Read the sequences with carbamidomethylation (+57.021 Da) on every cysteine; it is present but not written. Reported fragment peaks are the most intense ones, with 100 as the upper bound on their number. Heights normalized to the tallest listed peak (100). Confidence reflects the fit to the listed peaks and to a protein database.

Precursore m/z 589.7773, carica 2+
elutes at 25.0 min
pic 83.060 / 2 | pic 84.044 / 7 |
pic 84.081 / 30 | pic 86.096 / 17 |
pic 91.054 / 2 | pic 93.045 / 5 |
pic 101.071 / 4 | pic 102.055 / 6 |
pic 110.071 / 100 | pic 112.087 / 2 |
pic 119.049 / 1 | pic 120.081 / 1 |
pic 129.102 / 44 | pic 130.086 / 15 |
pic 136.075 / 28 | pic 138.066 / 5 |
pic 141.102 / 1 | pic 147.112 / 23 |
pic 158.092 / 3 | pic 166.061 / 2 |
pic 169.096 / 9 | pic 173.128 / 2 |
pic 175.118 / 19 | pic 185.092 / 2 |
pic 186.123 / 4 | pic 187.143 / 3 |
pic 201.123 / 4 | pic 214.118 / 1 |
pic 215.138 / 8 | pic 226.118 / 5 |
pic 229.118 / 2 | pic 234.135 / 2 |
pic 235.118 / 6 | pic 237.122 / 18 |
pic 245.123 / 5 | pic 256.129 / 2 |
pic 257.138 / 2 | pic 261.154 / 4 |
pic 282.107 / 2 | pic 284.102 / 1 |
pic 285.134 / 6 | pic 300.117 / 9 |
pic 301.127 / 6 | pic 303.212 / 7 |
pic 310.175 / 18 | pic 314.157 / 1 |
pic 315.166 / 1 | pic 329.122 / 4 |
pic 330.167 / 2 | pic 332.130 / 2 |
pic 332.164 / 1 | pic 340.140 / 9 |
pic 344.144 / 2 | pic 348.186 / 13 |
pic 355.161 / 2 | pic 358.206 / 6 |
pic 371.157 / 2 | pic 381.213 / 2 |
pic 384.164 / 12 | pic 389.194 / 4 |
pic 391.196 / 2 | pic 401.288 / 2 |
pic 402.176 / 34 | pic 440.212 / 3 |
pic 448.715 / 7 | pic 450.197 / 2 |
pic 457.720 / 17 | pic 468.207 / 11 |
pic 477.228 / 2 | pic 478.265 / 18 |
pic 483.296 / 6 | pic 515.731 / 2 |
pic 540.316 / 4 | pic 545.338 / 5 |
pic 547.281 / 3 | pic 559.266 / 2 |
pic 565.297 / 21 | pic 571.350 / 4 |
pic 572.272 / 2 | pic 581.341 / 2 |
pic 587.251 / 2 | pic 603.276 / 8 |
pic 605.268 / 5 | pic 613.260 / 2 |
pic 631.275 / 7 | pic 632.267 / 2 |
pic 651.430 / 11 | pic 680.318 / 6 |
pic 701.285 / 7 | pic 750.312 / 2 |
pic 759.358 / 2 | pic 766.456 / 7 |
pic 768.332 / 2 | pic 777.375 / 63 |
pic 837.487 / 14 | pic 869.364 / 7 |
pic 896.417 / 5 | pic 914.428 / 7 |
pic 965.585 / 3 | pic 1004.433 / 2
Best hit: TYHPDSPAYK [99%]
Modified residues: none; Error: -0.3 ppm; Intensity explained: 66%; Bonds covered: 8 of 9; Protein match: TRAP1 (MEDL_12079, A0A8S3QNR0); Protein positions: 242-251; Species: Mytilus edulis; Precursor neutral mass: 1177.540 Da
Peak labels:
m/z 147.112: y1+
m/z 310.175: y2+
m/z 381.213: y3+
m/z 478.265: y4+
m/z 565.297: y5+
m/z 680.318: y6+
m/z 777.375: y7+
m/z 389.194: y7++
m/z 914.428: y8+
m/z 457.720: y8++
m/z 402.176: b3+
m/z 701.285: b6+
m/z 869.364: b8+
m/z 129.102: y1-H2O+
m/z 130.086: y1-NH3+
m/z 547.281: y5-H2O+
m/z 759.358: y7-H2O+
m/z 896.417: y8-H2O+
m/z 448.715: y8-H2O++
m/z 384.164: b3-H2O+
m/z 237.122: a2+
m/z 141.102: int. PA-CO
m/z 169.096: int. PA
m/z 185.092: int. SP
m/z 235.118: int. HP
m/z 256.129: int. SPA
m/z 282.107: int. PDS-H2O
m/z 300.117: int. PDS
m/z 301.127: int. YH
m/z 371.157: int. DSPA
m/z 468.207: int. PDSPA
m/z 84.081: immonium K-NH3
m/z 110.071: immonium H
m/z 136.075: immonium Y

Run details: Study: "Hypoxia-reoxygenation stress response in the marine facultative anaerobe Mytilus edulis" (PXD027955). The sample material stems from Mytilus edulis. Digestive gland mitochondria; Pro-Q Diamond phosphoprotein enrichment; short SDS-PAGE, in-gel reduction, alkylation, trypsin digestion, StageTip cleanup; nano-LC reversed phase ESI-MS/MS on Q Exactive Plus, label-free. Sample details: material: digestive gland mitochondria; extract: phosphoprotein enrichment; treatment: hypoxia-reoxygenation (10 min anoxia, 15 min reoxygenation). Digestion of the proteins employed trypsin.